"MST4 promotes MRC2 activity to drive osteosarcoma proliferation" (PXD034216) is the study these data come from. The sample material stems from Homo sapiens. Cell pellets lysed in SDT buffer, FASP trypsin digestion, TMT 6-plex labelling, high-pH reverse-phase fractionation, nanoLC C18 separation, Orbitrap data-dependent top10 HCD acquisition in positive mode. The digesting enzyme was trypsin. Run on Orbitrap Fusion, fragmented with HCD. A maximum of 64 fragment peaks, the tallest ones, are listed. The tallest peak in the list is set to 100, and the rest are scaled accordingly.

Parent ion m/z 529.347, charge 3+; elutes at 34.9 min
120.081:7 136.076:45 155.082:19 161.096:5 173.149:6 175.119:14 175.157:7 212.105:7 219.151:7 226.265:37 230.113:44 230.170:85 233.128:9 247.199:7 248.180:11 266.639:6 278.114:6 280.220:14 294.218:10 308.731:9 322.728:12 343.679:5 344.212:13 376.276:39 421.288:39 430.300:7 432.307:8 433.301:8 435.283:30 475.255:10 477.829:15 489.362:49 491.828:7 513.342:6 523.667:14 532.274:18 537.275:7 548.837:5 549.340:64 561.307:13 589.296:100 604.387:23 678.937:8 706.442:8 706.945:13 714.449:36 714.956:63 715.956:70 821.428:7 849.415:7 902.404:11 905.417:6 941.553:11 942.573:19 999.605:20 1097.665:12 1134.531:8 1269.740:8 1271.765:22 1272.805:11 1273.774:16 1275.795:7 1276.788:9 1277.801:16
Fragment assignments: 230.170 [tag ion], 294.218 [b1 2+], 322.728 [b2 2+], 376.276 [y1], 435.283 [b4 2+], 489.362 [y2], 491.828 [b5 2+], 523.667 [precursor-NH3 3+], 549.340 [b6 2+], 604.387 [y3], 942.573 [y6], 999.605 [y7], 1097.665 [b6]
First choice: [TMT6plex]-K[TMT6plex]GPQIDIK[TMT6plex] (confidence 99%)
Chemical formula: C64[13C]12H131N14[15N]3O18
Monoisotopic mass: 1585.0172 Da
Share of listed intensity explained: 31%
Source protein: Protein AHNAK2 (AHNAK2, Q8IVF2)
Position in protein: 3242-3249
Organism: Homo sapiens
Order taken from the database: P3-Q4